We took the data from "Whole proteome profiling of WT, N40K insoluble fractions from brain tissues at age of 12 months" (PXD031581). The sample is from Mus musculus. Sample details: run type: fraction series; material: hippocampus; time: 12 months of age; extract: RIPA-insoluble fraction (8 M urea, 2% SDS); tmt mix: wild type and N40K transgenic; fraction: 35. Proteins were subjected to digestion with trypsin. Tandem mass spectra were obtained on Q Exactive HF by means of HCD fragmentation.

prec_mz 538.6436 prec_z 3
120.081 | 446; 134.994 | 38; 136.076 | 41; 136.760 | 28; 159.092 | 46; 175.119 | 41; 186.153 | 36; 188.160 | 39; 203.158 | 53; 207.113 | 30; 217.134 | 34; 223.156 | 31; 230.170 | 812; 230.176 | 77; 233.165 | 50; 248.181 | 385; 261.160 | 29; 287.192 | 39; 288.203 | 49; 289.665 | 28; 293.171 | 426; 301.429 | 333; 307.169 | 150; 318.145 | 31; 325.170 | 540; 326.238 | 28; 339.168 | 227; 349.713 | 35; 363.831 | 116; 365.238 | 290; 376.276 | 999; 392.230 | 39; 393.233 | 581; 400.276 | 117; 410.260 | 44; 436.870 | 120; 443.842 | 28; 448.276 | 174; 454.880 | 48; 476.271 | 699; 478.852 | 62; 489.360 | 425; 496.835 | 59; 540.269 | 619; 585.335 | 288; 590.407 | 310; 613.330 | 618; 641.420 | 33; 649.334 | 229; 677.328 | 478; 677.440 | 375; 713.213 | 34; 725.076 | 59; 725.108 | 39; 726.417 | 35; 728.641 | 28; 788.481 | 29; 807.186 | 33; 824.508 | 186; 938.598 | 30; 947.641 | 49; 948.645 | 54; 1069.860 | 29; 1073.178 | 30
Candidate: [TMT6plex]-YM[Oxidation]HLFSTIK[TMT6plex]
Confidence: 0.99
PTMs: a TMT 6/10/11-plex tag on the N-terminus, oxidation on M2 and a TMT 6/10/11-plex tag on K9 | Backbone bonds with an ion: 8 of 8
Peak identities: {"imm. F": 120.081, "imm. Y": 136.076, "whole tag": 230.170, "LF-CO internal": 233.165, "LF internal": 261.160, "y3-NH3++": 287.192, "b3++": 339.168, "a1+": 365.238, "y1+": 376.276, "b1+": 393.233, "b2-CH4SO+": 476.271, "y2+": 489.360, "b2+": 540.269, "y3+": 590.407, "b3-CH4SO+": 613.330, "a3+": 649.334, "b3+": 677.328, "y4+": 677.440, "b4-CH4SO+": 726.417, "y5+": 824.508}